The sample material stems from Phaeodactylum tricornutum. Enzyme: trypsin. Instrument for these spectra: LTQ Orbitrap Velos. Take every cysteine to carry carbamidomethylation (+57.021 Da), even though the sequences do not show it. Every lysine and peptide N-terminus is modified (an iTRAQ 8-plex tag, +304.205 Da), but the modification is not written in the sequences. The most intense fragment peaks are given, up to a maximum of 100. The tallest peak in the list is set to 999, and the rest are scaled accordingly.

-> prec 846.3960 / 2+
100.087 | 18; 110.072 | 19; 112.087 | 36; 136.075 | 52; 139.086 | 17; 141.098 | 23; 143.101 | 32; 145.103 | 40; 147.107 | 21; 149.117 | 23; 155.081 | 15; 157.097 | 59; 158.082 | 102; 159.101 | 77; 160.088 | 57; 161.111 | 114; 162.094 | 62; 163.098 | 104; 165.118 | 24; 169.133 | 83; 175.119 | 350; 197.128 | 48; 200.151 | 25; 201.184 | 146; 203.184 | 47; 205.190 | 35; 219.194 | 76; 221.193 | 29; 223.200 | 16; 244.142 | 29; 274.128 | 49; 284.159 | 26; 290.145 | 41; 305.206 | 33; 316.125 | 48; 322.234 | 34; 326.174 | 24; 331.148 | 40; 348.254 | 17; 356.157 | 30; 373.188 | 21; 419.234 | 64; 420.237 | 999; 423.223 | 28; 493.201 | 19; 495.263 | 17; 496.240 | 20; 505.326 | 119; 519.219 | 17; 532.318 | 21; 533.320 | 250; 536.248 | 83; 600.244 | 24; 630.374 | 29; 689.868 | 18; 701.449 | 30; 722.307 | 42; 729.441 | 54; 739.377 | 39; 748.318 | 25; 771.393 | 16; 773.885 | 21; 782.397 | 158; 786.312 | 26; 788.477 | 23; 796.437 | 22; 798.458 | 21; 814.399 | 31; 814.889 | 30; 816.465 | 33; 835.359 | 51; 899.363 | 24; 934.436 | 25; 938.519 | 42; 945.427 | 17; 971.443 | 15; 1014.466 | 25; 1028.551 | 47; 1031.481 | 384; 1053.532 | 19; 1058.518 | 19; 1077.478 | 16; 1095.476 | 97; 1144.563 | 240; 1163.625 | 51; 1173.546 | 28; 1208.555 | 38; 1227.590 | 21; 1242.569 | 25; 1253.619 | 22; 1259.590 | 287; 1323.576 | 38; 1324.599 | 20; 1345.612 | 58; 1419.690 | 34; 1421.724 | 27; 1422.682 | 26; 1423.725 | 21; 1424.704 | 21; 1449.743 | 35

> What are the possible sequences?
DLPVSM(ox)EYM(ox)DR (confident)

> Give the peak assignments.
m/z 112.09: immonium R-NH3
m/z 136.08: immonium Y
m/z 175.12: y1
m/z 284.16: internal PVS
m/z 290.15: y2
m/z 420.24: b1
m/z 505.33: a2
m/z 533.32: b2
m/z 536.25: y4-CH4SO
m/z 600.24: y4
m/z 630.37: b3
m/z 701.45: a4
m/z 729.44: b4
m/z 788.48: a5
m/z 798.46: b5-H2O
m/z 814.40: precursor-CH4SO 2+
m/z 816.47: b5
m/z 1028.55: b7-CH4SO
m/z 1095.48: y9-CH4SO
m/z 1208.56: y10-CH4SO

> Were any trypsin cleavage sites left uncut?
Count: 0.